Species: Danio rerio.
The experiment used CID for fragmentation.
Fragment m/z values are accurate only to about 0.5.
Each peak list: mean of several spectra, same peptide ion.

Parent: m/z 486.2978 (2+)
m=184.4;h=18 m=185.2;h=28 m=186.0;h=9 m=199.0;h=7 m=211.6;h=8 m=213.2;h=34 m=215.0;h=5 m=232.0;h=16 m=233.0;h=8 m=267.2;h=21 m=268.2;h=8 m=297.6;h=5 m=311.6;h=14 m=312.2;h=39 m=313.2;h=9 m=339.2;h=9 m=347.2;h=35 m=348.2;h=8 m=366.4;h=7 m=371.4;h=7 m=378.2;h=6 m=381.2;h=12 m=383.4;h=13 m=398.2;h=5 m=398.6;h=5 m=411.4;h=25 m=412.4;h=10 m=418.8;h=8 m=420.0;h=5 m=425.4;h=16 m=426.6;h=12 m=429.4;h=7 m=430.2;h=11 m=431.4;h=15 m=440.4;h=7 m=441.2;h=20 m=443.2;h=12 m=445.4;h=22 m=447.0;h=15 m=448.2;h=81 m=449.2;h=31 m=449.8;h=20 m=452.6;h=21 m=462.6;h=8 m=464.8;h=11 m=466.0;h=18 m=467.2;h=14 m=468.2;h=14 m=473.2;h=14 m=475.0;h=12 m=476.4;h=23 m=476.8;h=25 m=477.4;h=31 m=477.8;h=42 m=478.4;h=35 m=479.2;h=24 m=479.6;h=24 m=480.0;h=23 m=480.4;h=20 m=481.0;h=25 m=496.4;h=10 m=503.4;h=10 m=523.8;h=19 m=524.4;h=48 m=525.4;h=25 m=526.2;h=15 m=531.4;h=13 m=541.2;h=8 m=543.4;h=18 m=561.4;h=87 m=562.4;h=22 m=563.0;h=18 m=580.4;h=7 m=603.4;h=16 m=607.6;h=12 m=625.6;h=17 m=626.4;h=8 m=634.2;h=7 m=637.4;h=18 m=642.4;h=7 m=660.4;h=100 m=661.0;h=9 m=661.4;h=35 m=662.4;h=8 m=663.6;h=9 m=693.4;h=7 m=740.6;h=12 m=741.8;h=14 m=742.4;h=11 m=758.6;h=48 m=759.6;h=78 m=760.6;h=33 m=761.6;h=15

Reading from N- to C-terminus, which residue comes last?
Arginine, i.e. R.

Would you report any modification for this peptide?
None.

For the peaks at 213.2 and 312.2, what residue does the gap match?
The match is valine (V): gap 99.0, residue mass 99.1.

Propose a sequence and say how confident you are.
1. VLVVLTDGR | 0.99

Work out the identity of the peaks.
185.2: a2; 213.2: b2; 312.2: b3; 347.2: y3; 411.4: b4; 430.2: y4-H2O; 448.2: y4; 449.2: y4 isotope; 477.4: parent-H2O²⁺; 524.4: b5; 561.4: y5; 562.4: y5 isotope; 642.4: y6-H2O; 660.4: y6; 742.4: y7-NH3; 759.6: y7; 760.6: y7 isotope

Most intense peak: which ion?
The peak at m/z 660.4 is y6: the last 6 residues (VLTDGR), charge 1+.